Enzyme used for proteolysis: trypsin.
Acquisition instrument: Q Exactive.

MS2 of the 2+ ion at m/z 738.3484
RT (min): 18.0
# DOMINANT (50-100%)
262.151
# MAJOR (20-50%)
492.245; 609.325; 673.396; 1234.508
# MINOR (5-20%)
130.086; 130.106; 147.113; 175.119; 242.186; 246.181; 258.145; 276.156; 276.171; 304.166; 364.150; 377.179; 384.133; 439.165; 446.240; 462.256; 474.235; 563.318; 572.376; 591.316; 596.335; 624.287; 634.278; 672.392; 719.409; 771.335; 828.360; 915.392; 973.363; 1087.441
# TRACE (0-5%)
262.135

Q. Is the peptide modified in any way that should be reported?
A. Negative.

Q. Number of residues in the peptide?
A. Residue count: 14.

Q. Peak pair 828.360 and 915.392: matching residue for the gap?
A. The gap equals 87.032 and corresponds to serine (S), which has a residue mass of 87.032.

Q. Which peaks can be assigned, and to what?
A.
175.119,y1 +R
262.151,y2 +S
377.179,y3 +D
634.278,y6 +GAE
771.335,y7 +H
828.360,y8 +G
915.392,y9 +S
1087.441,y11 +GD
1234.508,y12 +F
242.186,b2 +LK
276.171,internal KF

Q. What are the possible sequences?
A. LKFGDSGHGAEDSR, near certain, 99%

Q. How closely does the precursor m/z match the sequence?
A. The expected m/z is 738.3473, making the error +1.5 ppm.

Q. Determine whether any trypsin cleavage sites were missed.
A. 1 left uncut: after K2.